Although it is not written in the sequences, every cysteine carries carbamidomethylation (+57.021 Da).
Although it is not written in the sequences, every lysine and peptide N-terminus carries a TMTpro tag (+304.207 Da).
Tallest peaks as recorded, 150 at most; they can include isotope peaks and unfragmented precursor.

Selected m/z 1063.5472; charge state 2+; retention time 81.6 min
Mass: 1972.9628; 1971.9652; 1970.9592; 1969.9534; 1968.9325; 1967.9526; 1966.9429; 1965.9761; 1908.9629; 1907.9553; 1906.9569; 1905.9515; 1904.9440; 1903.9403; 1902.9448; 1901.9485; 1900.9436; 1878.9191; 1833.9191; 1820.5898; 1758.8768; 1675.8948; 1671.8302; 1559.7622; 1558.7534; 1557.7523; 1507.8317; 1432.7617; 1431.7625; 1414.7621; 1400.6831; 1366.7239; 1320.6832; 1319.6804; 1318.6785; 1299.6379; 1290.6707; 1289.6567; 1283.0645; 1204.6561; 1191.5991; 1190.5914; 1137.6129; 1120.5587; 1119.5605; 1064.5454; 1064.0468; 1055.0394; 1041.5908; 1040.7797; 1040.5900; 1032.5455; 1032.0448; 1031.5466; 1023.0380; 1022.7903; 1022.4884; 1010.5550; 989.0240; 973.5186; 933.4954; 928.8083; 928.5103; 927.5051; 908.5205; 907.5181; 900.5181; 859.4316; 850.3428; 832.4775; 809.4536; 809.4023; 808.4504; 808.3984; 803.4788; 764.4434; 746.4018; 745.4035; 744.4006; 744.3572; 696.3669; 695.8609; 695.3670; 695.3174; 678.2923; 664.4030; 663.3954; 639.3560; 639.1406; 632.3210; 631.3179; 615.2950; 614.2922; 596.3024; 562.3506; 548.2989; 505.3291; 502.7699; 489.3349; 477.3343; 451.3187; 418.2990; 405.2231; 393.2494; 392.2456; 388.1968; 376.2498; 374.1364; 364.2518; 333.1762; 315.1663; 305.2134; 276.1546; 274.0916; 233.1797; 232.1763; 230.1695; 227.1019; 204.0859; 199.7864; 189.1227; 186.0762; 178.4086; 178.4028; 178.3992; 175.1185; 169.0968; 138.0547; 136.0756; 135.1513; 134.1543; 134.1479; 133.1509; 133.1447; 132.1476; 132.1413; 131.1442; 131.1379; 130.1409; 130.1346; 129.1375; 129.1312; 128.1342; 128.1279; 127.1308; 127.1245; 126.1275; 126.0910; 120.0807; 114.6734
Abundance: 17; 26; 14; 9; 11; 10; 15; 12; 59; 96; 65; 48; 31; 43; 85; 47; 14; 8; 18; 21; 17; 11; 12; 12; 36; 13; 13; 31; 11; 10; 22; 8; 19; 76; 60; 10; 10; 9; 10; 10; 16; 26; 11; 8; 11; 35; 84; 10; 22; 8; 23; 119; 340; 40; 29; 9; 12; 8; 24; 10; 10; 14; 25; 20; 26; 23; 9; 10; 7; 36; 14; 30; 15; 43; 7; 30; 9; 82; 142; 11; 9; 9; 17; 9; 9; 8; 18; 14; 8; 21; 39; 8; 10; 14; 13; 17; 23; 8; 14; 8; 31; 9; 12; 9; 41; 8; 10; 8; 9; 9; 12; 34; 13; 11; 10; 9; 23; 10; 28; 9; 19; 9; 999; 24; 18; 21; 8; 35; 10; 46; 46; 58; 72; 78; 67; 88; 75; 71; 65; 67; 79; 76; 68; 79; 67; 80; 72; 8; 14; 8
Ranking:
1. SLGTTYIYDIPEM[Oxidation]FR | 90%
Chemical formula: C91[13C]7H149N19[15N]2O29S
Calculated monoisotopic mass: 2125.0726 Da
Matched intensity: 40%
Cleavages seen: 10 of 14
Protein's organism: Homo sapiens
Termini: one end was not made by the enzyme
What each peak is: {"175.1185": "y1 +R", "695.3174": "y5", "808.3984": "y6 +I", "392.2456": "b1 +S", "505.3291": "b2 +L", "562.3506": "b3 +G", "663.3954": "b4 +T", "764.4434": "b5 +T", "927.5051": "b6 +Y", "1040.5900": "b7 +I", "1318.6785": "b9 +YD", "1431.7625": "b10 +I", "405.2231": "y3-CH4SO", "631.3179": "y5-CH4SO", "678.2923": "y5-NH3", "744.4006": "y6-CH4SO", "859.4316": "y7-CH4SO", "1022.4884": "y8-CH4SO", "1557.7523": "y13-CH4SO", "364.2518": "a1", "477.3343": "a2", "1031.5466": "prec-CH4SO^2", "120.0807": "imm F", "136.0756": "imm Y", "305.2134": "tag ion", "126.1275": "reporter ion", "127.1245": "reporter ion", "127.1308": "reporter ion", "128.1279": "reporter ion", "128.1342": "reporter ion", "129.1312": "reporter ion", "129.1375": "reporter ion", "130.1346": "reporter ion", "130.1409": "reporter ion", "131.1379": "reporter ion", "131.1442": "reporter ion", "132.1413": "reporter ion", "132.1476": "reporter ion", "133.1447": "reporter ion", "133.1509": "reporter ion", "134.1479": "reporter ion", "134.1543": "reporter ion", "135.1513": "reporter ion", "393.2494": "b1 iso1", "632.3210": "y5-CH4SO iso1", "664.4030": "b4 iso1", "745.4035": "y6-CH4SO iso1", "746.4018": "y6-CH4SO iso2", "809.4023": "y6 iso1", "1041.5908": "b7 iso1", "1319.6804": "b9 iso1", "1320.6832": "b9 iso2"}

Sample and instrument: The sample comes from Homo sapiens. Sample details: strain: HCT116; material: cell lysate; extract: soluble fraction after 48-58 °C heat gradient; multiplexed treatments: water control, O-acetyl-ADP-ribose, ADP-ribose, nicotinamide, NAD, AMP (1 mM each). Protease used: trypsin. Fragmentation: HCD; instrument: Orbitrap Fusion Lumos.